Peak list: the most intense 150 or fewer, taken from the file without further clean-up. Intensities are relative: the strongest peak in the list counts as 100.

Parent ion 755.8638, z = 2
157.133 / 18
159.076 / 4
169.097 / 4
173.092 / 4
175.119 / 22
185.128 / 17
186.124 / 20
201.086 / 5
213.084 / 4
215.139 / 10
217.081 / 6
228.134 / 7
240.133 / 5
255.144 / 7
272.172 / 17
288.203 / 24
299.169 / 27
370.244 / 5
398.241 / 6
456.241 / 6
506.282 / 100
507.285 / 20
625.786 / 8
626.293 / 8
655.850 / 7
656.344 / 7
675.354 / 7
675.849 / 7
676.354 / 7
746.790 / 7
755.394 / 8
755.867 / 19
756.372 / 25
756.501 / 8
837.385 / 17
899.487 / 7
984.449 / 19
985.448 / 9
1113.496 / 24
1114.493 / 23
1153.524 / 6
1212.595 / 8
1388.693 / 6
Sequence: ALNVEFTDDPHPR - 99%
Chemical formula: C66H99N19O22 | Monoisotopic mass: 1509.7212 Da | Mass error: -5.4 ppm | Intensity explained: 70% | Neutral mass: 1509.713 Da | Peptide ends: one end was not made by the enzyme | Residues the ladder does not order: A1-L2, T7-D9, P10-H11
Labelled peaks: a2+ (157.13), y1+ (175.12), b2+ (185.13), internal-TD (217.08), internal-LN (228.13), y2-NH3+ (255.14), y2+ (272.17), b3+ (299.17), a4+ (370.24), b4+ (398.24), internal-LNVE (456.24), y4+ (506.28), y4+ iso1 (507.29), b6-H2O+ (656.34), prec++ (755.87), prec++ iso1 (756.37), y7+ (837.39), y8+ (984.45), y8+ iso1 (985.45), y9+ (1113.50), y9+ iso1 (1114.49)

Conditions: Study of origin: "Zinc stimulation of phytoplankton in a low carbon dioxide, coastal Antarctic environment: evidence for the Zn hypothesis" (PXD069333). Shipboard incubation experiments with natural coastal Antarctic phytoplankton communities tested whether zinc, iron and vitamin B12 limit growth. Seawater was amended with iron, zinc, B12, combinations, or the iron chelator desferrioxamine B, and the biomass was analysed by metaproteomics to detect zinc and iron stress proteins. Sample conditions: organism: marine phytoplankton community (marine metagenome); material: seawater particulate biomass on GFF filter; setting: coastal Antarctic surface ocean, shipboard incubation. The sample was digested using trypsin. Note that the instrument was Orbitrap Fusion.